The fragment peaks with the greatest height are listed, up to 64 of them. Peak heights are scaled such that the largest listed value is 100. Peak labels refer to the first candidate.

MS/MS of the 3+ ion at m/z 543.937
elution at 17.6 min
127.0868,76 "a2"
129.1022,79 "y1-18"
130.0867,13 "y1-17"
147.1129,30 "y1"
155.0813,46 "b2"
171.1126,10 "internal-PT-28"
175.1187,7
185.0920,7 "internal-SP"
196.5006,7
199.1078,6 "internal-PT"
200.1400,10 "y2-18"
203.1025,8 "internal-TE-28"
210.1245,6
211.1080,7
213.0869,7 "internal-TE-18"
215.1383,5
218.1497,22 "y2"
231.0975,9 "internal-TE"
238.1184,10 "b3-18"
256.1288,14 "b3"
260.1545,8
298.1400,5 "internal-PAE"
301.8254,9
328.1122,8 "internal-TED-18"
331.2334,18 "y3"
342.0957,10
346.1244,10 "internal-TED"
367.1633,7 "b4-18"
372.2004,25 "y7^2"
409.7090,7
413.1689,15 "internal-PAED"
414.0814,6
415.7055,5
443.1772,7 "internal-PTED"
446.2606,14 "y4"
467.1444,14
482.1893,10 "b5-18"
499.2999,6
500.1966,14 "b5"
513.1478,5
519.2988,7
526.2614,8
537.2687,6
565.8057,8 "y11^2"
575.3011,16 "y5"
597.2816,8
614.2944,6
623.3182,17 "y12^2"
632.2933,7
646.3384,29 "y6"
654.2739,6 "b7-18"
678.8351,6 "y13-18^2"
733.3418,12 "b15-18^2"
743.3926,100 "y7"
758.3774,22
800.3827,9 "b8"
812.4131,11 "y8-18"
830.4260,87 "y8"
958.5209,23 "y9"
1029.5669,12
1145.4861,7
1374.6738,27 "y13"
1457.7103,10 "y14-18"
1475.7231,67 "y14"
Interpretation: GPTEDTAKSPAEDLAK
Probability: 99%
Lower-ranked matches: none
Calculated mass: 1628.7893 Da; Explained intensity: 83%; Bond coverage: 13 of 15; Protein's organism: Sordaria macrospora; Observed mass: 1628.789 Da

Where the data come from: Organism(s): Sordaria macrospora. The protein sample was treated with trypsin for digestion.